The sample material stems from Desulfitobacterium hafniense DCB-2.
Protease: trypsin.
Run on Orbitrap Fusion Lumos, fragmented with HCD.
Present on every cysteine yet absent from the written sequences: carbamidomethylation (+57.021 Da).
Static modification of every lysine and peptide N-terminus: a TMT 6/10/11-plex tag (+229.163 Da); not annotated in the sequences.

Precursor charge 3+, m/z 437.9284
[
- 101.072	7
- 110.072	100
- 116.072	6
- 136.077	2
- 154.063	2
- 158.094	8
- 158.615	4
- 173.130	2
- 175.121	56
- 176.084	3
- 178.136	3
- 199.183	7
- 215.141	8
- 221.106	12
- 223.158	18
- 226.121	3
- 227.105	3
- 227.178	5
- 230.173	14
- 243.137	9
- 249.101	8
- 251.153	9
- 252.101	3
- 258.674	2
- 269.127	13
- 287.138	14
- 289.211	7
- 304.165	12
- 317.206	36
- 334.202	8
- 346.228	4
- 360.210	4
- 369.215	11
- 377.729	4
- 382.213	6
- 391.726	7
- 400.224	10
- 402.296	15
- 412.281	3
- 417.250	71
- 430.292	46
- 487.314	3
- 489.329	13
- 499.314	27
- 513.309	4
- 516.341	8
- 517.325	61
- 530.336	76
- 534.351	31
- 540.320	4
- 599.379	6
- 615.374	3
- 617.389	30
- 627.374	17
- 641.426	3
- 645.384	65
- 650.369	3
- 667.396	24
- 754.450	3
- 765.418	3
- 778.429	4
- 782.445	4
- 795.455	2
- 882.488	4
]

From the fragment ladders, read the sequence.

At charge 3+, a precursor m/z of 437.9284 gives a neutral mass of 1310.763 Da.

y ions, from the C-terminus, starting at water plus a proton (19.018):
y1 175.121: +156.103 = R
y2 304.165: +129.044 = E
y3 417.250: +113.085 = L/I
y4 530.336: +113.086 = L/I
y5 667.396: +137.060 = H
y6 795.455: +128.059 = Q
y7 882.488: +87.033 = S
What remains between the final y ion and the whole peptide (MH+)? 429.28 = possibly L/I + S, or T + V, after taking off the terminal +229.16

b series, read from the N-terminus, starting from a proton (1.007):
b1 317.206: +316.199 = S with the terminal +229.16
b2 430.292: +113.086 = L/I
b3 517.325: +87.033 = S
b4 645.384: +128.059 = Q
b5 782.445: +137.061 = H

The peptide comes out as SLSQHILER, calculated mass 1310.751 Da. Note that the steps do not separate L from I.

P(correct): 0.99
Peak annotations:
175.121: y1 +R
304.165: y2 +E
417.250: y3 +L
530.336: y4 +I
667.396: y5 +H
334.202: y5(2+)
795.455: y6 +Q
882.488: y7 +S
317.206: b1 +S
430.292: b2 +L
517.325: b3 +S
645.384: b4 +Q
782.445: b5 +H
391.726: b5(2+)
158.094: y1-NH3
287.138: y2-NH3
400.224: y3-NH3
513.309: y4-NH3
650.369: y5-NH3
778.429: y6-NH3
412.281: b2-H2O
499.314: b3-H2O
627.374: b4-H2O
765.418: b5-NH3
289.211: a1
402.296: a2
489.329: a3
617.389: a4
754.450: a5
199.183: IL-CO internal
215.141: LE-CO internal
223.158: HI-CO internal
227.178: IL internal
243.137: LE internal
251.153: HI internal
101.072: Q immonium
110.072: H immonium
230.173: cleaved tag